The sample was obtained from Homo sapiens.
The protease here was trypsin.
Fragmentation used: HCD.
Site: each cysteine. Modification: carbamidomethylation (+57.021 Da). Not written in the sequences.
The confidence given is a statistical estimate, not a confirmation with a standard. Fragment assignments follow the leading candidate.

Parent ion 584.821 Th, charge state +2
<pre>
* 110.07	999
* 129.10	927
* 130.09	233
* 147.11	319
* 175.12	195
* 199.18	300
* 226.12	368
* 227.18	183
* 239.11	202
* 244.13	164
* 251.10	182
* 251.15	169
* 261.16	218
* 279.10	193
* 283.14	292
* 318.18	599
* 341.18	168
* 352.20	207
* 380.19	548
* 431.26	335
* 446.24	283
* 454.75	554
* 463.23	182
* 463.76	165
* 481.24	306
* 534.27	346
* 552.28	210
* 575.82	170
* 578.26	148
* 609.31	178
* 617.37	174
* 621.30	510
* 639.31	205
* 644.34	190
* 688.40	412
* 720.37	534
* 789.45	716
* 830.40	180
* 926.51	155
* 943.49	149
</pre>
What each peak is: 147.11 -> y1; 261.16 -> y2; 318.18 -> y3; 431.26 -> y4; 617.37 -> y6; 688.40 -> y7; 789.45 -> y8; 926.51 -> y9; 463.76 -> y9 2+; 380.19 -> b3; 481.24 -> b4; 552.28 -> b5; 639.31 -> b6; 129.10 -> y1-H2O; 130.09 -> y1-NH3; 244.13 -> y2-NH3; 463.23 -> b4-H2O; 534.27 -> b5-H2O; 621.30 -> b6-H2O; 720.37 -> b7-H2O; 352.20 -> a3; 575.82 -> prec-H2O 2+; 239.11 -> internal-HT; 251.15 -> internal-LH; 110.07 -> imm. H
Peptide candidates: {"[Acetyl]-SLHTASVIGNK": "firm, 99%"}
Modified residues: acetylation on the N-terminus
Elemental formula: C50H85N15O17
Calculated monoisotopic mass: 1167.6248 Da
Bonds covered: 9 of 10
Protein match: Host cell factor 2 (HCFC2, Q9Y5Z7)
Residues: 246-256
Organism: Homo sapiens
Observed mass: 1167.627 Da
Order not fixed by the main ion series: S1-L2